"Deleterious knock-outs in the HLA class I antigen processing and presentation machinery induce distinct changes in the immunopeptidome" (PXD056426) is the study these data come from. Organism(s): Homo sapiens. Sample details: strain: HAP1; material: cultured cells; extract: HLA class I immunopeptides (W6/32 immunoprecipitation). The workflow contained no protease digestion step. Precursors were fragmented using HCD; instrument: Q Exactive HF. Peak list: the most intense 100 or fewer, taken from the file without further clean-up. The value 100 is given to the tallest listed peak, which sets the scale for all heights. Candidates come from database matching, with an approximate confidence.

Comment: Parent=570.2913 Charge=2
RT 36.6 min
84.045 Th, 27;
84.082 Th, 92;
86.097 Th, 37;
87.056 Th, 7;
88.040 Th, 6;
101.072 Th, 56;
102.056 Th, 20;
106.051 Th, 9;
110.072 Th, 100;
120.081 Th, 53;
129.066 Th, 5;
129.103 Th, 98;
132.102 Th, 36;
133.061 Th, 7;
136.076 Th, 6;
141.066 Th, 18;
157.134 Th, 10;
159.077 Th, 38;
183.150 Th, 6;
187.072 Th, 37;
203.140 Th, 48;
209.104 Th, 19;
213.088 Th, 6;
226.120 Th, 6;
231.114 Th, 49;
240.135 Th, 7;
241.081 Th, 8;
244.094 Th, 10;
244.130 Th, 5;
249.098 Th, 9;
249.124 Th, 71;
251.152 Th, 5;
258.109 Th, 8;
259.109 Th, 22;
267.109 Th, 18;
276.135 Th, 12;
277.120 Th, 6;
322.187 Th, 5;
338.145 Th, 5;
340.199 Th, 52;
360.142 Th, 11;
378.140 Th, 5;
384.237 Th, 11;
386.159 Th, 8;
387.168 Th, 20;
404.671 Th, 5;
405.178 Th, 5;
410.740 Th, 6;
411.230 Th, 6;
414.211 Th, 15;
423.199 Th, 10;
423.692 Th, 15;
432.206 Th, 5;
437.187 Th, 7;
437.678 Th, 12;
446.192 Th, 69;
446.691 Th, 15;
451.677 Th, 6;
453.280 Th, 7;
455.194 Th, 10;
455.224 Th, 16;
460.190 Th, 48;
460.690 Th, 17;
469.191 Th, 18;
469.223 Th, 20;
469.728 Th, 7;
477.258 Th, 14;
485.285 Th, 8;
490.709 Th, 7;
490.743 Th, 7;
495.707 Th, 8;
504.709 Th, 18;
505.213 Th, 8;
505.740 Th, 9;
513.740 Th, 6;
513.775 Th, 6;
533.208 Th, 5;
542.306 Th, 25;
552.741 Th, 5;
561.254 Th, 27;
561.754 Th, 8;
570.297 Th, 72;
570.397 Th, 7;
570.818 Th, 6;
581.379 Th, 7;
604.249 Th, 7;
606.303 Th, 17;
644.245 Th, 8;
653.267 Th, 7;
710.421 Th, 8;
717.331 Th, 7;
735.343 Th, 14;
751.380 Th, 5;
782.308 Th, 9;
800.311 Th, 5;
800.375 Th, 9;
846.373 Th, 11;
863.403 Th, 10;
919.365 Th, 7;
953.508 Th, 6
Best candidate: GEDQEKIHAL (confident, 99%)
Formula: C48H78N14O18 | Mass error: +5.4 ppm | Order taken from the database: G1-E2, D3-Q4
Peak identities: {"84.045": "Imm-E-H2O", "84.082": "Imm-K-NH3", "86.097": "Imm-L/I", "88.040": "Imm-D", "101.072": "Imm-Q", "102.056": "Imm-E", "110.072": "Imm-H", "132.102": "y1", "159.077": "a2", "187.072": "b2", "203.140": "y2", "322.187": "y3-H2O", "340.199": "y3", "410.740": "y7-H2O++", "411.230": "y7-NH3++", "453.280": "y4", "469.223": "b8++", "469.728": "b8++ M+1", "477.258": "y8++", "581.379": "y5", "710.421": "y6", "800.375": "b7", "953.508": "y8"}